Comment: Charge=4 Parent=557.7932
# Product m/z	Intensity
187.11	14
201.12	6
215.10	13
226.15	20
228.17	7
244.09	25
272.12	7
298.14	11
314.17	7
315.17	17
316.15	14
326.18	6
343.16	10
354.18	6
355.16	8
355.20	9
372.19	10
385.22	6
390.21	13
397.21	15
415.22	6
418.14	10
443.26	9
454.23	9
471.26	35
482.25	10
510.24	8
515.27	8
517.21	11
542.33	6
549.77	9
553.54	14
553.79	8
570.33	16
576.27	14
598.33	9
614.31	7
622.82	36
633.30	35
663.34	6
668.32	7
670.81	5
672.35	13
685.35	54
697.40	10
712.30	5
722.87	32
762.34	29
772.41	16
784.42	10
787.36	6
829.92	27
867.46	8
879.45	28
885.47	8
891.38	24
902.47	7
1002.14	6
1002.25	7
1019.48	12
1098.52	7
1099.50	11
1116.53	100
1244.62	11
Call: KAGDVVDVTVKPKEEGGETNR (confident)
Elemental formula: C93H158N28O35
Calculated monoisotopic mass: 2227.1444 Da
Bond coverage: 14 of 20
Protein match: Trigger factor (tig, Q8KB57)
Taxon: Chlorobaculum tepidum
Neutral mass: 2227.144 Da
Interpreted peaks: 1116.53 y10; 685.35 b7; 622.82 y11++; 471.26 b5; 633.30 y6; 722.87 y13++; 762.34 y7; 879.45 y16++; 829.92 y15++; 244.09 int(AGD); 891.38 y8; 226.15 int(KP); 772.41 y14++; 570.33 b6; 187.11 int(DV-CO); 576.27 y5; 316.15 int(DVT); 553.54 precursor-NH3++++; 215.10 int(DV); 390.21 y3; 672.35 y12++; 1019.48 y9; 298.14 int(DVT-H2O); 1244.62 y11; 1099.50 y10-NH3; 372.19 b4; 784.42 b8; 482.25 y13+++; 343.16 int(AGDV); 454.23 b5-NH3; 549.77 y10-H2O++; 355.20 int(PKE); 443.26 a5; 553.79 precursor-NH3++++ iso1; 510.24 y9++; 515.27 y14+++; 867.46 b9-H2O; 885.47 b9; 355.16 b4-NH3; 1098.52 y10-H2O; 228.17 int(VK); 668.32 b7-NH3; 314.17 int(DVV); 272.12 int(GDV); 542.33 a6; 415.22 int(VDVT); 201.12 int(VT); 663.34 y12-H2O++; 354.18 b4-H2O

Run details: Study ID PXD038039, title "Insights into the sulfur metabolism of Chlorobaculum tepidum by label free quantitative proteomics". Biological source: Chlorobaculum tepidum TLS. The sample was digested using trypsin. The peptide ions were fragmented by HCD.